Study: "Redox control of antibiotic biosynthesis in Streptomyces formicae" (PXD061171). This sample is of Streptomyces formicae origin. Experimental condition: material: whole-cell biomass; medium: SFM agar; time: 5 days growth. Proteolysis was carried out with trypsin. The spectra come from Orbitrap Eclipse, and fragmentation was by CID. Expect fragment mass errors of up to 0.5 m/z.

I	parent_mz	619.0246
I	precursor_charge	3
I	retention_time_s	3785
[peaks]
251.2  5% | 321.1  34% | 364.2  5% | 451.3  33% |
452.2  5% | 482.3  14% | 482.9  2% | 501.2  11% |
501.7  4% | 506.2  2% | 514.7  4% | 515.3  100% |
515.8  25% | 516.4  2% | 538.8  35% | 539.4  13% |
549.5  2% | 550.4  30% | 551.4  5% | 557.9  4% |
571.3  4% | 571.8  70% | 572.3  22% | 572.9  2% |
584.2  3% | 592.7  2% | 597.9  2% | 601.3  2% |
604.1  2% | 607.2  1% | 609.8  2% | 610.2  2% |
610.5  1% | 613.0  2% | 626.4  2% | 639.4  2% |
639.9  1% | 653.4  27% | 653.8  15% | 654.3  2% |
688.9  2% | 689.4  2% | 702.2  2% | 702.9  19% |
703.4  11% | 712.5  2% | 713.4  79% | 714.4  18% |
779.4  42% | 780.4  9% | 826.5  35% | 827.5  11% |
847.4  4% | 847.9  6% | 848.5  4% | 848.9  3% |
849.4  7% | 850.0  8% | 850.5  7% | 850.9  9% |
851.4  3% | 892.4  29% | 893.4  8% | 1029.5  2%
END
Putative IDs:
  (tmtpro)-TGSNDLHIYVK(tmtpro): 0.99
Mods: a TMTpro tag on the N-terminus and a TMTpro tag on K11
Monoisotopic mass: 1854.0496 Da
Error: +1.3 ppm
Share of listed intensity explained: 69%
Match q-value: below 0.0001
Neutral mass: 1854.052 Da
Order taken from the database: T1-D5
Peak labels: 451.3 = y1, 452.2 = y1 isotope, 482.3 = y5++, 515.3 = b7++, 538.8 = y6++, 550.4 = y2, 551.4 = y2 isotope, 571.8 = b8++, 653.4 = b9++ or y8++, 702.9 = b10++, 713.4 = y3, 714.4 = y3 isotope, 779.4 = b5, 780.4 = b5 isotope, 826.5 = y4, 827.5 = y4 isotope, 892.4 = b6, 893.4 = b6 isotope, 1029.5 = b7